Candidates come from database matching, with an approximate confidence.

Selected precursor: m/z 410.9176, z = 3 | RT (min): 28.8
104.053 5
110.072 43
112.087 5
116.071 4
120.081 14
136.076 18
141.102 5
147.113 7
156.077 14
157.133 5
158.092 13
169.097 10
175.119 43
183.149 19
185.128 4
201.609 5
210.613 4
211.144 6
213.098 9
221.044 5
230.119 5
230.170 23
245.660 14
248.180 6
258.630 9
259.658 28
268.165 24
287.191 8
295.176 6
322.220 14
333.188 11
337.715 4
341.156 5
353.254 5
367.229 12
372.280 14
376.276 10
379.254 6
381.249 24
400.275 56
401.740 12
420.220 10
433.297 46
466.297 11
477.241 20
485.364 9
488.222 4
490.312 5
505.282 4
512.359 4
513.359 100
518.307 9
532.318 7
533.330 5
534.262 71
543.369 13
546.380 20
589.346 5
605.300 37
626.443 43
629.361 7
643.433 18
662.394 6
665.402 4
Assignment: (+229.16)-GIILAGGSGTR, confident, 99%
Mods: a TMT 6/10/11-plex tag on the N-terminus
Elemental formula: C50[13C]4H96N15[15N]O16
Calculated mass: 1229.7295 Da
Error: +1.2 ppm
Species: Oceanidesulfovibrio marinus
Annotation:
- y1, 175.119
- y3, 333.188
- y4, 420.220
- y4^2, 210.613
- y5, 477.241
- y6, 534.262
- y7, 605.300
- b1, 287.191
- b2, 400.275
- b3, 513.359
- b4, 626.443
- y1-NH3, 158.092
- y4-H2O^2, 201.609
- y5-H2O^2, 230.119
- y6-H2O^2, 258.630
- a2, 372.280
- a3, 485.364
- int LA-CO, 157.133
- int LA, 185.128
- immonium R-NH3, 112.087
- intact tag, 230.170

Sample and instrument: The sample originates from Oceanidesulfovibrio marinus. Experimental condition: run type: fraction series; strain: CS1; material: cells. For digestion, trypsin was used. Peptides were fragmented with HCD and the spectra were recorded on Q Exactive Plus.